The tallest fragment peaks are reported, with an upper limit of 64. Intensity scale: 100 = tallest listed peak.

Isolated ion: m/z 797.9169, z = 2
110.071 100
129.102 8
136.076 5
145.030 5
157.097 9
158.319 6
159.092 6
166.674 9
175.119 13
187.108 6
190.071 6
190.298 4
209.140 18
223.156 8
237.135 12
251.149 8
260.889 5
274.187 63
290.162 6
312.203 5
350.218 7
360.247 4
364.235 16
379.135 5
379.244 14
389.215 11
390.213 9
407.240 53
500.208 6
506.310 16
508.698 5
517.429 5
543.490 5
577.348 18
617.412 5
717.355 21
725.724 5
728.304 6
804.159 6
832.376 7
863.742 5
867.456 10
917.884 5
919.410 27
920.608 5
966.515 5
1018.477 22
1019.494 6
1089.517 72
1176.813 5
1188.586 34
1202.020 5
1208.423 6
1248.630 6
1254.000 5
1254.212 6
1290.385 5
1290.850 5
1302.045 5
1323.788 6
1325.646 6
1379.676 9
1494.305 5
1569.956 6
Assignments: 175.12 [y1], 274.19 [y2], 389.22 [y3], 717.36 [y6], 832.38 [y7], 919.41 [y8], 1018.48 [y9], 1089.52 [y10], 1188.59 [y11], 1325.65 [y12], 157.10 [b1], 407.24 [b3], 506.31 [b4], 577.35 [b5], 129.10 [a1], 379.24 [a3], 187.11 [internal VS], 209.14 [internal HV-28], 223.16 [internal LH-28], 237.14 [internal HV], 251.15 [internal LH], 350.22 [internal LHV], 110.07 [Imm-H]
Possible peptides:
  (+43.01)-LLHVAVSDVNDDVR [0.99]
Formula: C67H111N21O24; Theoretical neutral mass: 1593.8111 Da; Error: +5.1 ppm; From protein: 26S proteasome non-ATPase regulatory subunit 1 (PSMD1, Q99460); Residues: 602-615; Taxon: Homo sapiens; Residues whose order the peaks leave open: V9-D11

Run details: The sample comes from Homo sapiens. The sample: clinical group: histologically normal; time: adult; material: esophagus; extract: basic reversed-phase peptide fractionation; method: basic reversed-phase fractionation, LTQ Orbitrap Velos; fraction: 12. Protease for the digest: trypsin. Fragmentation technique: HCD.